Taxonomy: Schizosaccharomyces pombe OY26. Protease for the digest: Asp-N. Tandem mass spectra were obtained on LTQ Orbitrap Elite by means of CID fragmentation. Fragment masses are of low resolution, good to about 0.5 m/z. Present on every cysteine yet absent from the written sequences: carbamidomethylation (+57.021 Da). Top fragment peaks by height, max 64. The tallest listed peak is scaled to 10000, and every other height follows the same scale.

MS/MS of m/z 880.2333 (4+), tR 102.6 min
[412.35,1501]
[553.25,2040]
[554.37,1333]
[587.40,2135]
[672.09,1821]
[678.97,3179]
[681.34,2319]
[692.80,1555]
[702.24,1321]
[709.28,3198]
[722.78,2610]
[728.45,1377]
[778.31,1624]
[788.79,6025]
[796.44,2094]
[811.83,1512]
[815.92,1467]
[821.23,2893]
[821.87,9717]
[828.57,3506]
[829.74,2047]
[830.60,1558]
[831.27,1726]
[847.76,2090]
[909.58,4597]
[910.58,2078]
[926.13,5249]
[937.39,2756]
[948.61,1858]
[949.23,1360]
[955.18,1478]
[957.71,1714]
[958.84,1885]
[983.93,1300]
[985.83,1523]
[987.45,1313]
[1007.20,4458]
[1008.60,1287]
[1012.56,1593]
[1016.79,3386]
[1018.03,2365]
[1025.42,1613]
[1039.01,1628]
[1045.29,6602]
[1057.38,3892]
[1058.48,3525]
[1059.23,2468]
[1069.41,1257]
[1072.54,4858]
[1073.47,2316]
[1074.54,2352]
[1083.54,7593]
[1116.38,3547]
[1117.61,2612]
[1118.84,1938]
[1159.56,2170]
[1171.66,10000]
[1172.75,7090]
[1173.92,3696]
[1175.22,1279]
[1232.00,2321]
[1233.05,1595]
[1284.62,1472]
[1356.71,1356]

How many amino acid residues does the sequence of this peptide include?
33 residues long.

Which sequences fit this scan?
1) (+42.01)-AAARPTVSIYSKDGSVSSETIALPFVFKAPIRP (confidence 0.99)

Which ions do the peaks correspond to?
m/z 553.25: y5
m/z 681.34: y6
m/z 828.57: y7
m/z 1074.54: y9
m/z 1171.66: y10
m/z 1284.62: y11
m/z 1116.38: y21²⁺
m/z 412.35: b4
m/z 709.28: b7
m/z 796.44: b8
m/z 1072.54: b10
m/z 1159.56: b11
m/z 1025.42: b20²⁺
m/z 1045.29: b30³⁺
m/z 778.31: b8-H2O
m/z 909.58: b9 or y8-H2O
m/z 937.39: y17²⁺ or y26³⁺
m/z 829.74: y7 isotope
m/z 1073.47: b10 isotope
m/z 1172.75: y10 isotope

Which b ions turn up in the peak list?
b4, b7, b8, b10, b11, b20 and b30.

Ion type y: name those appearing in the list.
y5, y6, y7, y9, y10, y11 and y21.

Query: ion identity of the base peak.
m/z 1171.66 is identified as y10, representing the last 10 residues (PFVFKAPIRP), charge 1+.

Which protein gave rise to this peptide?
Large ribosomal subunit protein uL4A (rpl402, P35679), residues 2 to 34.